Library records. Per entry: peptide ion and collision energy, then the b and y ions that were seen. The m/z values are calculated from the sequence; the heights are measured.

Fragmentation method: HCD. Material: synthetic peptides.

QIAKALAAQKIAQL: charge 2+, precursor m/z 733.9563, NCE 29
132.102 4 y1
242.150 100 b2
260.160 43 y2
313.187 51 b3
331.198 26 y3
441.282 35 b4
444.282 7 y4
512.319 74 b5
568.861 35 b11²⁺
572.377 33 y5
577.866 17 y11²⁺
604.380 31 b12²⁺
613.385 28 y12²⁺
625.403 40 b6
668.409 37 b13²⁺
669.927 5 y13²⁺
696.440 49 b7
700.435 15 y6
767.477 31 b8
771.472 33 y7
842.509 47 y8
895.536 56 b9
955.594 33 y9
1023.631 16 b10
1026.631 41 y10
1136.715 18 b11
1154.726 20 y11
1207.752 22 b12
1225.763 29 y12

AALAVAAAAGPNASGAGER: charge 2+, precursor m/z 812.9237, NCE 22
175.119 5 y1
256.166 9 b3
304.162 2 y2
327.203 20 b4
361.183 3 y3
426.271 18 b5
489.242 4 y5
497.308 21 b6
568.345 31 b7
576.274 3 y6
639.382 42 b8
647.311 4 y7
685.345 4 y16²⁺
710.420 40 b9
761.354 7 y8
767.441 16 b10
858.406 47 y9
915.428 100 y10
986.465 52 y11
1049.574 3 b13
1057.502 31 y12
1128.539 22 y13
1199.576 25 y14
1298.645 7 y15

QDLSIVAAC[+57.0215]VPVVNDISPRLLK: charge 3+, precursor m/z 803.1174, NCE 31
147.113 12 y1
187.144 5 y3²⁺
244.093 43 b2
357.177 28 b3
444.209 19 b4
557.293 4 b5
577.848 9 y10²⁺
626.435 12 y5
656.361 5 b6
675.909 85 y12²⁺
713.467 19 y6
798.436 7 b8
805.458 16 y14²⁺
826.551 16 y7
840.977 19 y15²⁺
876.495 34 y16²⁺
926.030 24 y17²⁺
941.578 7 y8
958.466 4 b9
982.572 9 y18²⁺
1026.088 18 y19²⁺
1055.621 24 y9
1154.689 16 y10
1253.758 6 y11
1350.810 100 y12
1449.879 6 y13

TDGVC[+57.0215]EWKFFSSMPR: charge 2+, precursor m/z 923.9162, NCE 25
272.172 17 y2
274.103 8 b3
373.172 9 b4
577.276 20 y5
662.245 12 b6
724.345 17 y6
737.834 27 y11²⁺
815.879 100 y13²⁺
871.413 45 y7
999.508 25 y8
1123.488 11 b9
1185.587 28 y9
1314.630 11 y10
1474.661 22 y11

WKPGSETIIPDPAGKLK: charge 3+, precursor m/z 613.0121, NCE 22
147.113 3 y1
260.197 4 y2
307.205 11 y6²⁺
315.182 24 b2
393.693 1 b7²⁺
413.245 43 y8²⁺
450.235 12 b8²⁺
469.787 7 y9²⁺
506.777 12 b9²⁺
555.303 1 b10²⁺
728.430 2 y7
761.927 100 y15²⁺
786.378 5 b7
825.483 54 y8
899.462 21 b8
938.567 4 y9
1012.546 15 b9
1224.626 3 b11

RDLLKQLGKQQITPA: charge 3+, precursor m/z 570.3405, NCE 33
187.108 100 y2
272.135 3 b2
288.155 10 y3
377.732 5 b6²⁺
385.219 3 b3
434.274 4 b7²⁺
462.785 1 b8²⁺
498.303 14 b4
526.832 3 b9²⁺
590.862 5 b10²⁺
626.398 14 b5
654.891 12 b11²⁺
711.433 12 b12²⁺
754.457 5 b6
761.957 32 b13²⁺
842.473 1 y8
867.541 4 b7
924.562 2 b8
955.557 1 y9
1052.657 2 b9
1180.716 1 b10

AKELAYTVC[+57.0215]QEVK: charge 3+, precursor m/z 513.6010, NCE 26
147.113 18 y1
200.139 4 b2
246.181 5 y2
332.160 16 y5²⁺
375.224 3 y3
381.694 12 y6²⁺
389.211 5 b7²⁺
432.218 6 y7²⁺
503.282 6 y4
605.810 97 y10²⁺
663.313 100 y5
676.366 27 b6
762.381 38 y6
777.414 25 b7
863.429 17 y7
876.483 4 b8

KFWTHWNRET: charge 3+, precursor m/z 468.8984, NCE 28
120.066 5 y1
276.171 3 b2
350.682 8 b5²⁺
353.169 7 y5²⁺
405.209 5 y3
421.699 37 y6²⁺
443.722 2 b6²⁺
462.250 2 b3
472.223 29 y7²⁺
500.743 1 b7²⁺
519.252 32 y4
563.298 3 b4
565.262 48 y8²⁺
578.794 1 b8²⁺
638.797 100 y9²⁺
700.357 7 b5
705.331 48 y5
842.390 10 y6
943.438 11 y7
1129.517 1 y8